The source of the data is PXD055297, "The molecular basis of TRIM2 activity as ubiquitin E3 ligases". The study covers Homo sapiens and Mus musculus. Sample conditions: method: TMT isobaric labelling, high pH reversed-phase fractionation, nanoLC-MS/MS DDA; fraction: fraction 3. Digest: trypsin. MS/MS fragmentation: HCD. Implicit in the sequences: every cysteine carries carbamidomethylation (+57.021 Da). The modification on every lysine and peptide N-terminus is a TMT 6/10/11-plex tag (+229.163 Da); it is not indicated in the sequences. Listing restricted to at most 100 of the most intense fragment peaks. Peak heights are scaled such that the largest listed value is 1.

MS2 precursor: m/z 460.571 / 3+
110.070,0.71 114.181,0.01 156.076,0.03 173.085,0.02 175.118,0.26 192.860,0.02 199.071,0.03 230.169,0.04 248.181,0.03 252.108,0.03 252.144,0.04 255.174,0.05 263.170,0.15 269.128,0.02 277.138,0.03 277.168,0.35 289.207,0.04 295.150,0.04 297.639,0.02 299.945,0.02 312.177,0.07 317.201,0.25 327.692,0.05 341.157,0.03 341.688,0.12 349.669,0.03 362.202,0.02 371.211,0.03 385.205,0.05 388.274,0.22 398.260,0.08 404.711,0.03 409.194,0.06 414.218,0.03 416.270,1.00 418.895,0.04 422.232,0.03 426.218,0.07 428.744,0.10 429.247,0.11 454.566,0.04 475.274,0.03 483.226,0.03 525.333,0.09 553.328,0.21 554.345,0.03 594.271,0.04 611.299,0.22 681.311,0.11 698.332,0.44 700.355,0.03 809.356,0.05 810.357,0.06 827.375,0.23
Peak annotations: b2 = 416.27; imm(H) = 110.07; y6 = 698.33; b3++ = 277.17; y1 = 175.12; b1 = 317.20; y7 = 827.38; a2 = 388.27; y5 = 611.30; b3 = 553.33; b4++ = 341.69; y6-NH3 = 681.31; a3 = 525.33; b2-H2O = 398.26; y2 = 312.18; y3 = 426.22; y3-NH3 = 409.19; b5++ = 385.21; y7-H2O = 809.36; y5-NH3 = 594.27; cleaved tag = 230.17; y2-NH3 = 295.15; precursor-H2O+++ = 454.57; a1 = 289.21; b6-H2O++ = 404.71; internal NH = 252.11; y6++ = 349.67; y6-NH3++ = 341.16; y4-NH3++ = 269.13; y5-NH3++ = 297.64
Suggested sequence: SVHESGQNHR - 0.99
Mods: only the fixed ones | Calculated mass: 1378.6905 Da | Intensity explained: 83%